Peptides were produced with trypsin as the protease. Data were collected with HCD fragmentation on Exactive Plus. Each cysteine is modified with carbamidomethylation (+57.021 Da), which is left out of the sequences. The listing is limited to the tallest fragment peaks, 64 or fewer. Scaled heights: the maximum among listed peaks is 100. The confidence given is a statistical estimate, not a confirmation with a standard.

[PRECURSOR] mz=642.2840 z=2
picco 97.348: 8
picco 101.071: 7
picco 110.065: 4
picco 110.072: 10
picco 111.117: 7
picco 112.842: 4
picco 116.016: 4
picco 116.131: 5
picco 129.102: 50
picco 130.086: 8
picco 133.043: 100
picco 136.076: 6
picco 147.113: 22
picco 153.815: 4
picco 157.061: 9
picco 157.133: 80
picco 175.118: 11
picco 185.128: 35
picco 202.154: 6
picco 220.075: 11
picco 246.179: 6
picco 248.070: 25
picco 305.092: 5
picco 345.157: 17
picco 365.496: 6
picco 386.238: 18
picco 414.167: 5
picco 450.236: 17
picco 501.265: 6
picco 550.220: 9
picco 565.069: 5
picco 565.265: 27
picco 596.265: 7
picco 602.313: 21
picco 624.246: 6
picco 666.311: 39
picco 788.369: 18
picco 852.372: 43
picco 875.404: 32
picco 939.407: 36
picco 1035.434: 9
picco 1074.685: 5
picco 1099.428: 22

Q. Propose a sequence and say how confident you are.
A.
1. ALCSGETDGM[+15.9949]VK, high

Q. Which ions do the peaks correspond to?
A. 147.11 (y1), 246.18 (y2), 450.24 (y4), 565.27 (y5), 666.31 (y6), 852.37 (y8), 939.41 (y9), 1099.43 (y10), 550.22 (y10(2+)), 185.13 (b2), 345.16 (b3), 129.10 (y1-H2O), 130.09 (y1-NH3), 386.24 (y4-CH4SO), 501.27 (y5-CH4SO), 602.31 (y6-CH4SO), 875.40 (y9-CH4SO), 1035.43 (y10-CH4SO), 157.13 (a2), 220.08 (int CS-CO), 248.07 (int CS), 305.09 (int CSG), 133.04 (Imm-C(cam))

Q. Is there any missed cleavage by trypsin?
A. The peptide contains none.

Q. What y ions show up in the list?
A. y1, y2, y4, y5, y6, y8, y9 and y10.

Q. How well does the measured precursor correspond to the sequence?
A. A theoretical m/z of 642.2839 puts the error at +0.1 ppm.

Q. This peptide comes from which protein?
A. Dihydrolipoyl dehydrogenase (Moth_1763, Q2RHM5), residues 380 to 391; number of other genes with the same peptide: 1.